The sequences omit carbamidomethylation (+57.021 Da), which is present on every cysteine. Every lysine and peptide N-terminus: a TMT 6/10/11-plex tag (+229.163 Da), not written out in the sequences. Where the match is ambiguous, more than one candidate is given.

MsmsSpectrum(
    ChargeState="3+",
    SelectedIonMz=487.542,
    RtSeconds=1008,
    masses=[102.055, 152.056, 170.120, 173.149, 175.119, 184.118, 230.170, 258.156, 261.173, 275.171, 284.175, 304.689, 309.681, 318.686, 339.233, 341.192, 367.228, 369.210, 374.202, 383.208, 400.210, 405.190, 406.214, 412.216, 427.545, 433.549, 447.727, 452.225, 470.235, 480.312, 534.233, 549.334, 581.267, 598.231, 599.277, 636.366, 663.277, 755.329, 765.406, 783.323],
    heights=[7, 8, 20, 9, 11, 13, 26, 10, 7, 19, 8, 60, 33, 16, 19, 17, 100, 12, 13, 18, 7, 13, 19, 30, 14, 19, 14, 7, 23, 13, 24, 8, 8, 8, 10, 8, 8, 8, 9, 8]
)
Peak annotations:
y1 +R	175.119
y4 +EM[Oxidation]M[Oxidation]	598.231
b1 +H	367.228
b1^2	184.118
b2 +L	480.312
y2-CH4SO	258.156
y3-CH4SO	405.190
y4-CH4SO	534.233
y5-CH4SO	663.277
b3-H3PO4	549.334
b3-H3PO4^2	275.171
b4-H3PO4	636.366
b4-H3PO4^2	318.686
b5-H3PO4	765.406
b5-H3PO4^2	383.208
b6-H3PO4^2	447.727
a1	339.233
imm. E	102.055
whole tag	230.170
Peptide: HLS[Phospho]SEEM[Oxidation]M[Oxidation]R, uncertain; alternatively HLSS[Phospho]EEM[Oxidation]M[Oxidation]R, uncertain
Observed mass: 1459.604 Da

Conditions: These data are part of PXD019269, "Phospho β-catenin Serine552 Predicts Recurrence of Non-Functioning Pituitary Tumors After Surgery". Source organism: Homo sapiens. Sample conditions: material: pituitary tumour tissue; clinical group: non-functioning pituitary tumour; extract: TiO2 phosphopeptide enrichment; tmt channels: non-invasive/non-recurrent (126), invasive (127, 129), recurrent (130); fraction: bRPLC fraction 4. The digesting enzyme was trypsin. Run on LTQ Orbitrap, fragmented with HCD.